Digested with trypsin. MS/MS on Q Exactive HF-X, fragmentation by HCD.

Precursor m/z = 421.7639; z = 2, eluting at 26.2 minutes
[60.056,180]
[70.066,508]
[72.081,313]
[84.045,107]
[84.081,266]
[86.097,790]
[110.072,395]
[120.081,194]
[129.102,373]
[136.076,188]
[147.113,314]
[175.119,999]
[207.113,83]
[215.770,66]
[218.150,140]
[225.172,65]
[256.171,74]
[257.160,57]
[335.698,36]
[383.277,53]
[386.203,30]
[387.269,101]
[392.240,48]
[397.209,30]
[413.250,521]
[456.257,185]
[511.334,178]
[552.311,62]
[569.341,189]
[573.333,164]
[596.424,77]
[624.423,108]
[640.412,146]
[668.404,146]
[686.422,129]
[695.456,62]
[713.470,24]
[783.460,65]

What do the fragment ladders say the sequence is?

For the precursor at m/z 421.7639 in charge state 2+, the neutral mass is 841.513 Da.

y series read C-terminus first; origin at water plus a proton (19.018):
y1 175.119: +156.101 = R
y3 387.269: +212.150 = a gap that fits L/I + V (order open)
y? 573.333: +186.064 = a gap that fits W, or A + D, or E + G (order open)
y? 686.422: +113.089 = L/I
Step from the final y ion to the whole peptide (MH+): 156.10 = R

Here is the b series, read from the N-terminus and starting from a proton (1.007):
b? 456.257: +455.250 = a gap, left open
b? 569.341: +113.084 = L/I
b? 668.404: +99.063 = V
Final b -> MH+ less water: 156.11 = R

Sequence with mass gaps: RL[186.064]LVR. Each L may be isoleucine.

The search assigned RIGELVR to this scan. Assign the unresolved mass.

GE weighs 186.064, for the gap of 186.064.
Total: 841.513 Da calculated, 841.513 Da from the precursor.

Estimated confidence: 0.98
Peak annotations: 72.081 -> V immonium, 84.045 -> E-H2O immonium, 86.097 -> L/I immonium, 175.119 -> y1+, 257.160 -> y2-NH3+, 387.269 -> y3+, 413.250 -> precursor-NH3++, 456.257 -> b4+, 552.311 -> b5-NH3+, 569.341 -> b5+, 573.333 -> y5+, 640.412 -> a6+, 668.404 -> b6+, 686.422 -> y6+